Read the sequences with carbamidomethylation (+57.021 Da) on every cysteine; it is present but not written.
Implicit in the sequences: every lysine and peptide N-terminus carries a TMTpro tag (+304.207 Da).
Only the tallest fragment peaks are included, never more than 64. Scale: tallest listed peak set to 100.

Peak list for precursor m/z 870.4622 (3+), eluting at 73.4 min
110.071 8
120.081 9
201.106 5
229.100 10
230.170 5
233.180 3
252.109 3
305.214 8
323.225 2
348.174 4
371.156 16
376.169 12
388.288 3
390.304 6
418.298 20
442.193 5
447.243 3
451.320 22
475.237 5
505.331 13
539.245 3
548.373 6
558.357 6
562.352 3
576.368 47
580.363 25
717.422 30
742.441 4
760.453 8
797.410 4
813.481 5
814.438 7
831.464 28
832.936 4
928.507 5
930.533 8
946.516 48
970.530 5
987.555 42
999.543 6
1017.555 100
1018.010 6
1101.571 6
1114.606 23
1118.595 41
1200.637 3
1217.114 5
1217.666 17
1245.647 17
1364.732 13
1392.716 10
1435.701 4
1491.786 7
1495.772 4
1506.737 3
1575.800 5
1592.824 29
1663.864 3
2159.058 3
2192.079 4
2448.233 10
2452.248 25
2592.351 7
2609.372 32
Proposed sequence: ISAPSADAPMFVMGVNHEK
Match confidence: 0.99
Mods: only the fixed ones
Chemical formula: C103[13C]14H187N25[15N]4O33S2
Theoretical neutral mass: 2608.3639 Da
Mass error: +0.3 ppm
Explained intensity: 89%
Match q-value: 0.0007
Peptide ends: one end was not made by the enzyme
Residues the ladder does not order: P4-S5, A6-D7
Peak identities: 451.320 -> y1, 580.363 -> y2, 717.422 -> y3, 831.464 -> y4, 930.533 -> y5, 987.555 -> y6, 1118.595 -> y7, 1217.666 -> y8, 1364.732 -> y9, 1495.772 -> y10, 1592.824 -> y11, 1663.864 -> y12, 2192.079 -> y18, 418.298 -> b1, 505.331 -> b2, 576.368 -> b3, 760.453 -> b5, 946.516 -> b7, 1017.555 -> b8, 1114.606 -> b9, 1245.647 -> b10, 1392.716 -> b11, 1491.786 -> b12, 2159.058 -> b18, 562.352 -> y2-H2O, 814.438 -> y4-NH3, 970.530 -> y6-NH3, 1101.571 -> y7-NH3, 1200.637 -> y8-NH3, 1575.800 -> y11-NH3, 558.357 -> b3-H2O, 742.441 -> b5-H2O, 813.481 -> b6-H2O, 928.507 -> b7-H2O, 999.543 -> b8-H2O, 390.304 -> a1, 548.373 -> a3, 2609.372 -> prec, 201.106 -> int PM-CO, 229.100 -> int PM, 252.109 -> int NH, 371.156 -> int PSAD, 376.169 -> int PMF, 442.193 -> int PSADA, 475.237 -> int PMFV, 539.245 -> int PSADAP, 110.071 -> imm H, 120.081 -> imm F, 305.214 -> intact tag

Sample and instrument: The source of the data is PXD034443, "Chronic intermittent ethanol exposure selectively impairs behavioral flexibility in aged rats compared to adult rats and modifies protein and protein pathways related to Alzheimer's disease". The biological source of the sample is Rattus norvegicus. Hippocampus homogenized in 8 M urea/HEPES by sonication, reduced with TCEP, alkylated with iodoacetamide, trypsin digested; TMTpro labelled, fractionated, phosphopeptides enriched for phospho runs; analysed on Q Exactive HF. Conditions of this sample: material: hippocampus; time: aged (70 weeks old at start); tmt mix: ethanol gavage and water gavage rats; fraction: 8. The digesting enzyme was trypsin. Instrument of acquisition: Q Exactive HF.